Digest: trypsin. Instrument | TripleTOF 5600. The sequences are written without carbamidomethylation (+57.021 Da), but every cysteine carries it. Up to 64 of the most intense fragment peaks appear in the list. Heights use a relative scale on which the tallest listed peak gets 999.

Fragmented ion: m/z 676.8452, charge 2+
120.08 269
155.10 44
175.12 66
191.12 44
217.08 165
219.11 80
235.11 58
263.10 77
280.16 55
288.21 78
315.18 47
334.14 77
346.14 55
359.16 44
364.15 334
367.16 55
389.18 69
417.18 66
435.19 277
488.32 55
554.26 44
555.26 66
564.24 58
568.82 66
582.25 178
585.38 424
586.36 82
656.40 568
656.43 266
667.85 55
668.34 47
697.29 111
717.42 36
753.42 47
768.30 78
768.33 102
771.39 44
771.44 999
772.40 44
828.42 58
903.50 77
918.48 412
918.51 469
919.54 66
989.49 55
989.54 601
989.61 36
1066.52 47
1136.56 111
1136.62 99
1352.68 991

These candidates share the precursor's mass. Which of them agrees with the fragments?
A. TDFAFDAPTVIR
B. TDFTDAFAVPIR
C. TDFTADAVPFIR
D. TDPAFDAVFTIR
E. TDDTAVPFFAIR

A fits best. Compare the matched b and y ions: 16 for A, 7 for B, 7 for C, 5 for D and 5 for E.

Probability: 0.99
Annotated peaks: [(771.44, "y7"), (989.54, "y9"), (656.40, "y6"), (918.51, "y8"), (585.38, "y5"), (364.15, "b3"), (435.19, "b4"), (120.08, "imm F"), (582.25, "b5"), (217.08, "b2"), (697.29, "b6"), (768.33, "b7"), (1136.62, "y10"), (219.11, "internal FA"), (288.21, "y2"), (334.14, "internal DFA"), (175.12, "y1"), (417.18, "b4-H2O"), (568.82, "y10 2+"), (564.24, "b5-H2O"), (346.14, "b3-H2O"), (488.32, "y4"), (667.85, "prec-H2O 2+"), (668.34, "prec-NH3 2+"), (753.42, "y7-H2O")]